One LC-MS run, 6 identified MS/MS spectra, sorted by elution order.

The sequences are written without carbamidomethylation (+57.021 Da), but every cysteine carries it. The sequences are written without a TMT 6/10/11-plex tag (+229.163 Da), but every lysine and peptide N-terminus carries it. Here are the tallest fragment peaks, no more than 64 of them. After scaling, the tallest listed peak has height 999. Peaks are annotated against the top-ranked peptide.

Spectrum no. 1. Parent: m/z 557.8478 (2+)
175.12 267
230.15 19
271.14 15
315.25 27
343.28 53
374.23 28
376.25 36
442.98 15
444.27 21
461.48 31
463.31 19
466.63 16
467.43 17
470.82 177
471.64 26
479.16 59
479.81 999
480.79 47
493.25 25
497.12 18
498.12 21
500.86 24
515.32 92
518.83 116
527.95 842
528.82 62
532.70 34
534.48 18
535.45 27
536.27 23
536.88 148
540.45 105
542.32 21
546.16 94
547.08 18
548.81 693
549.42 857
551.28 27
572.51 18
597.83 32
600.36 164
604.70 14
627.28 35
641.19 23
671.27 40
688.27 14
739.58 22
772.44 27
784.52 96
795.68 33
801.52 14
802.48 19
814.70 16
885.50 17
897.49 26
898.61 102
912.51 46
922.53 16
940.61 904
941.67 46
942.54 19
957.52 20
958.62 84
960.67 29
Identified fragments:
m/z 175.12: y1 +R
m/z 444.27: y3 +LR
m/z 515.32: y4 +A
m/z 772.44: y6 +QE
m/z 343.28: b1 +L
m/z 600.36: b3 +QE
m/z 671.27: b4 +A
m/z 784.52: b5 +L
m/z 940.61: b6 +R
m/z 470.82: b6(2+)
m/z 627.28: y5-17
m/z 315.25: a1
m/z 548.81: parent-18(2+)
m/z 941.67: b6 M+1
Top hit: LQEALRR, probability 90%; else LQEAIRR, probability 5%
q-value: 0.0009

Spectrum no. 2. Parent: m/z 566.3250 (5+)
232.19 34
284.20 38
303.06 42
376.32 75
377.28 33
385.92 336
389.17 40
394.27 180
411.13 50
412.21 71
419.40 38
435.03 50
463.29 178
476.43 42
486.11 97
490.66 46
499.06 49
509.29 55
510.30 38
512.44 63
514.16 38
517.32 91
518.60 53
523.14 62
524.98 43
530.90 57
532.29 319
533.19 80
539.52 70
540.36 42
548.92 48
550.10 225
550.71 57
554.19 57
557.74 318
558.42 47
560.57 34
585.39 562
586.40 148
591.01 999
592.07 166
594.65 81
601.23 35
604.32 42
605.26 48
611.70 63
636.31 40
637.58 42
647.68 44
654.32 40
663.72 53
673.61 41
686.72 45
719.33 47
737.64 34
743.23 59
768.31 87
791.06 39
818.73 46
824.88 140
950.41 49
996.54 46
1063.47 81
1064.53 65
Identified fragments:
m/z 376.32: y1 +K
m/z 463.29: y2 +S
m/z 385.92: y5(2+) +PPI
m/z 591.01: y9(2+)
m/z 818.73: y13(2+)
m/z 585.39: b5
m/z 996.54: b9
m/z 768.31: b14(2+)
m/z 824.88: b15(2+) +L
m/z 558.42: y3-18
m/z 486.11: b4 or y7(2+)
m/z 586.40: b5 M+1
Top hit: AGAGVPGEQPVDLNLPLEAPPISK, probability 90%
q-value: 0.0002

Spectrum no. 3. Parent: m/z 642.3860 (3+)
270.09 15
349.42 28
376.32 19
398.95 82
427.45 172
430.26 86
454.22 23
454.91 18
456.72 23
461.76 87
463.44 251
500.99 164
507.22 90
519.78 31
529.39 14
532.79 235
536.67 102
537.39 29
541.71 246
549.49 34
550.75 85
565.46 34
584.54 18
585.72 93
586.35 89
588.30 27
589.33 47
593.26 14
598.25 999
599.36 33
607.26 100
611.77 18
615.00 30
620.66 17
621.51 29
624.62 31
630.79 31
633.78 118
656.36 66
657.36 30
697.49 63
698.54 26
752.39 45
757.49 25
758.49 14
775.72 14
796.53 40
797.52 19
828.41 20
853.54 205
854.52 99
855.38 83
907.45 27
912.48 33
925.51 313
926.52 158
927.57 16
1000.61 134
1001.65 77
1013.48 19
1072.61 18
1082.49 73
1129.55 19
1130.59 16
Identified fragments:
m/z 656.36: y6
m/z 757.49: y7 +T
m/z 828.41: y8 +A
m/z 925.51: y9 +P
m/z 463.44: y9(2+)
m/z 1072.61: y10 +F
m/z 536.67: y10(2+)
m/z 1129.55: y11 +G
m/z 565.46: y11(2+)
m/z 615.00: y12(2+) +V
m/z 598.25: b4
m/z 697.49: b5 +V
m/z 796.53: b6 +V
m/z 398.95: b6(2+)
m/z 853.54: b7 +G
m/z 427.45: b7(2+)
m/z 1000.61: b8 +F
m/z 500.99: b8(2+)
m/z 549.49: b9(2+) +P
m/z 907.45: y9-18
m/z 454.22: y9-18(2+)
m/z 599.36: b4 M+1
m/z 657.36: y6 M+1
m/z 698.54: b5 M+1
m/z 758.49: y7 M+1
m/z 797.52: b6 M+1
m/z 854.52: b7 M+1
m/z 926.52: y9 M+1
m/z 1001.65: b8 M+1
m/z 1130.59: y11 M+1
Top hit: IGVVVVGFPATPLAEAR, probability 99%
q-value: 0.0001

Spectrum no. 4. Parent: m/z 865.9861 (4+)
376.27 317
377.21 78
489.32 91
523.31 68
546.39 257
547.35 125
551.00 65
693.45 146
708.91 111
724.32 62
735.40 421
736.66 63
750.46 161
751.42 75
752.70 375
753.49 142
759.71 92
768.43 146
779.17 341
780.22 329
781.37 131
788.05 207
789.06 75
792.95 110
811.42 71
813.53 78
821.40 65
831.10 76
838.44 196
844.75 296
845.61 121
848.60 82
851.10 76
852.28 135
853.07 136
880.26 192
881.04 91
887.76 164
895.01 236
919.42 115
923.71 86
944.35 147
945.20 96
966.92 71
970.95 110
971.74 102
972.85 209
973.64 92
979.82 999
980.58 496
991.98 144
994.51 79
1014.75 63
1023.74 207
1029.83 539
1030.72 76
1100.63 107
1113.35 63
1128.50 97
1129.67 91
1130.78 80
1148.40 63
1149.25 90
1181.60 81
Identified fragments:
m/z 376.27: y1 +K
m/z 489.32: y2 +I
m/z 546.39: y3 +G
m/z 693.45: y4 +F
m/z 752.70: y13(2+)
m/z 852.28: y15(2+) +QA
m/z 887.76: y16(2+) +A
m/z 972.85: y18(2+) +GL
m/z 1181.60: y22(2+)
m/z 1100.63: b9
m/z 844.75: b15(2+)
m/z 880.26: b16(2+) +A
m/z 979.82: b18(2+) +QA
m/z 1113.35: b21(2+) +PGL
m/z 788.05: y14(2+) or b14(2+)
m/z 944.35: y17(2+) or b17(2+)
m/z 377.21: y1 M+1
m/z 547.35: y3 M+1
Top hit: GGPFTAVQITNTTGLAQAPGLASQGISFGIK, probability 90%
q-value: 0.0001

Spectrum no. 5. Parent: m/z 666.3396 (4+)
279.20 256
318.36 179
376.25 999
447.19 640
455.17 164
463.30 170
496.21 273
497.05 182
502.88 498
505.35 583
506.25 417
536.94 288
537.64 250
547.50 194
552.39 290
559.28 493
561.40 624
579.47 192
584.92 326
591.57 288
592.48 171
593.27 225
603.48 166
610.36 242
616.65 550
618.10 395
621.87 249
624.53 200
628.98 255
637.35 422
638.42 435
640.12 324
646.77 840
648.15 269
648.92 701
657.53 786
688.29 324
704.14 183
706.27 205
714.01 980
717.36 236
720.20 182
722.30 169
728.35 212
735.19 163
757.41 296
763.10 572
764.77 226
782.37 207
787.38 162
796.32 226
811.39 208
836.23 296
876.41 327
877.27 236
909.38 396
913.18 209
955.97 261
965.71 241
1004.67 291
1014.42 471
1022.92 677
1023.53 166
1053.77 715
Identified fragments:
m/z 376.25: y1 +K
m/z 505.35: y2 +E
m/z 536.94: y7(2+)
m/z 610.36: y8(2+) +F
m/z 717.36: b4
m/z 648.92: b9(2+)
m/z 722.30: b10(2+) +F
m/z 796.32: b11(2+) +F
m/z 909.38: b13(2+) +PE
m/z 965.71: b14(2+) +I
m/z 1022.92: b15(2+) +D
Top hit: IMQDFESDTFFPEIDLEK, probability 90%
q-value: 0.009

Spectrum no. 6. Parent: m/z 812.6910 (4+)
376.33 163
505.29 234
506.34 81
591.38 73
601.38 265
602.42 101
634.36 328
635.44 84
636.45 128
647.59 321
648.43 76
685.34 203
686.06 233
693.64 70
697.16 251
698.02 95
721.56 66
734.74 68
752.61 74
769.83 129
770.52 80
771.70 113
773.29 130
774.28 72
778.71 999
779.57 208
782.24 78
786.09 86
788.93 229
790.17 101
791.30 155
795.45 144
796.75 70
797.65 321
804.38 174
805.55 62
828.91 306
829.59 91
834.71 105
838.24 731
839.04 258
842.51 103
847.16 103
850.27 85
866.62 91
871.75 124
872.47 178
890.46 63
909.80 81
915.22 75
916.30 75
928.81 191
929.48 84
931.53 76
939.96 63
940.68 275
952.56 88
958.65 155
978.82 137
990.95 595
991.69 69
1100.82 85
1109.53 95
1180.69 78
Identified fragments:
m/z 376.33: y1 +K
m/z 505.29: y2 +E
m/z 634.36: y3 +E
m/z 804.38: y5 +GL
m/z 778.71: y11(2+)
m/z 871.75: y13(2+) +SV
m/z 928.81: y14(2+) +N
m/z 601.38: b4
m/z 1180.69: b9
m/z 647.59: b10(2+) +L
m/z 797.65: b13(2+) +VNS
m/z 847.16: b14(2+) +V
m/z 939.96: b15(2+) +W
m/z 1109.53: b18(2+) +PQI
m/z 838.24: b14-18(2+)
m/z 890.46: a7
m/z 506.34: y2 M+1
m/z 602.42: b4 M+1
m/z 635.44: y3 M+1
m/z 805.55: y5 M+1
Top hit: GNTVPGYDFLVNSVWPQIVQGLEEK, probability 99%
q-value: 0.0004

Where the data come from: Source species: Homo sapiens. Experimental condition: fraction: 5. Digested with trypsin. The peptide ions were fragmented by CID; the mass spectrometer was Orbitrap Fusion Lumos. Low-resolution MS/MS; allow 0.5 m/z on fragment masses.